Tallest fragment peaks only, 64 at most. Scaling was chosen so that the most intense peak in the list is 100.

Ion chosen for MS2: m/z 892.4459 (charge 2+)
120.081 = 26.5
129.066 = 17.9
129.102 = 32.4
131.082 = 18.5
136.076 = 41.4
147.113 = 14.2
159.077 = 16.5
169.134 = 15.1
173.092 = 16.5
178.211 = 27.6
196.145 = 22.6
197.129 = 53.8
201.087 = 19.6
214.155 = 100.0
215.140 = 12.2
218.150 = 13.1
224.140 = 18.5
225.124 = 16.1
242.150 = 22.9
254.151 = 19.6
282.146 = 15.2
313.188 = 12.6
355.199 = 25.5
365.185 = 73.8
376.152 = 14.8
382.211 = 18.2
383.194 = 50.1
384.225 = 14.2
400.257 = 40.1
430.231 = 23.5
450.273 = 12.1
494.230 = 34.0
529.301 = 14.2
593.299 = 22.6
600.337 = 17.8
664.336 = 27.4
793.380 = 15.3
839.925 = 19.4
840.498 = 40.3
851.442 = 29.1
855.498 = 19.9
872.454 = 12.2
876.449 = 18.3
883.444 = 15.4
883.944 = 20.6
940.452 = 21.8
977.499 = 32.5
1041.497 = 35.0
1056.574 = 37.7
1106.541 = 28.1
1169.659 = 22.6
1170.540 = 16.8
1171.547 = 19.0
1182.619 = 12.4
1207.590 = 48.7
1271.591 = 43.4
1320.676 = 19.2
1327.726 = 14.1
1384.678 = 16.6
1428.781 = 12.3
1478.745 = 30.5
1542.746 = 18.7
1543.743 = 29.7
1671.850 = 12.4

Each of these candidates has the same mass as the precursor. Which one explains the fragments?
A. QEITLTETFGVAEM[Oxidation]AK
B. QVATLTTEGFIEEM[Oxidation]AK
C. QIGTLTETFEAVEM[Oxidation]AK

C fits best. Matched b and y ions by option: 5 for A, 9 for B and 14 for C.

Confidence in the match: 0.99
Assignments: 120.081 (Imm-F), 129.102 (y1-18), 131.082 (int. GT-28), 147.113 (y1), 159.077 (int. GT), 173.092 (int. EA-28), 197.129 (int. TL-18), 201.087 (int. EA), 214.155 (a2), 215.140 (int. TL), 218.150 (y2), 224.140 (b2-18), 225.124 (b2-17), 242.150 (b2), 282.146 (b3-17), 365.185 (y3), 376.152 (int. VEM[Oxidation]), 382.211 (b4-18), 383.194 (b4-17), 430.231 (y4-64), 494.230 (y4), 529.301 (y5-64), 593.299 (y5), 600.337 (y6-64), 664.336 (y6), 793.380 (y7), 876.449 (y8-64), 883.444 (precursor-18^2), 883.944 (precursor-17^2), 940.452 (y8), 977.499 (y9-64), 1041.497 (y9), 1106.541 (y10-64), 1170.540 (y10), 1171.547 (y10 13C), 1207.590 (y11-64), 1271.591 (y11), 1320.676 (y12-64), 1384.678 (y12), 1478.745 (y14-64), 1542.746 (y14), 1543.743 (y14 13C)